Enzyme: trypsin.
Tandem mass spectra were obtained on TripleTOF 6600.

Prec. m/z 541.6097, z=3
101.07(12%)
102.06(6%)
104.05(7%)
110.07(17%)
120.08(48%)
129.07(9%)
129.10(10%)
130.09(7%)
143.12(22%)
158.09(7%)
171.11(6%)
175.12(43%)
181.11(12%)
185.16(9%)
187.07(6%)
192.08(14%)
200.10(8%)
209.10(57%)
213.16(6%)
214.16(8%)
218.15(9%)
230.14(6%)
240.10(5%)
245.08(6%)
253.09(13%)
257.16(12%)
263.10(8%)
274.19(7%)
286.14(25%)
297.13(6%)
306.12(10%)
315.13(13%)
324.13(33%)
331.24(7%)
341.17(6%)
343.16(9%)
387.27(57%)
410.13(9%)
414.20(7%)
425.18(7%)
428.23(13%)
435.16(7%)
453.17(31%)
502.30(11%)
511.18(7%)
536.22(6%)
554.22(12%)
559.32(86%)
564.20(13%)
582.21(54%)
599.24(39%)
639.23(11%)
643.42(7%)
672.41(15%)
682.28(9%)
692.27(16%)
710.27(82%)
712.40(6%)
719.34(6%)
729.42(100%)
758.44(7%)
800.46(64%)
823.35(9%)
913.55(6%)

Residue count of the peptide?
It has 15 residues.

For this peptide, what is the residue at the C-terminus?
Arginine [R].

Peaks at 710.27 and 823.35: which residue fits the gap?
Measured gap 113.08 versus residue mass 113.08: a match to leucine or isoleucine (L/I).

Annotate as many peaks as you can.
m/z 101.07: Q immonium
m/z 110.07: H immonium
m/z 129.07: internal AG
m/z 143.12: internal GI-CO
m/z 158.09: y1-NH3
m/z 171.11: internal GI
m/z 175.12: y1
m/z 181.11: a2
m/z 185.16: internal LV-CO
m/z 209.10: b2
m/z 213.16: internal LV
m/z 245.08: internal DE
m/z 253.09: internal HD
m/z 257.16: y2-NH3
m/z 274.19: y2
m/z 286.14: internal IGD
m/z 306.12: b3-H2O
m/z 324.13: b3
m/z 387.27: y3
m/z 435.16: b4-H2O
m/z 453.17: b4
m/z 502.30: y4
m/z 511.18: internal HDEE
m/z 554.22: a5
m/z 559.32: y5
m/z 564.20: b5-H2O
m/z 582.21: b5
m/z 672.41: y6
m/z 682.28: a6
m/z 692.27: b6-H2O
m/z 710.27: b6
m/z 712.40: y7-NH3
m/z 729.42: y7
m/z 800.46: y8
m/z 823.35: b7
m/z 913.55: y9

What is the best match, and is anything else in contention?
AHDEEQIAGIGDLVR - 99%

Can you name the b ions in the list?
b2, b3, b4, b5, b6 and b7.

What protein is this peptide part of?
Small ribosomal subunit protein uS17 (rpsQ, Q8NSZ7), residues 55 to 69.

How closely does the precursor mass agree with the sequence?
The computed m/z is 541.6093; the error is therefore +0.8 ppm.

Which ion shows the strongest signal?
The peak at m/z 729.42 is the ion y7, which here means the last 7 residues (GIGDLVR), charge 1+.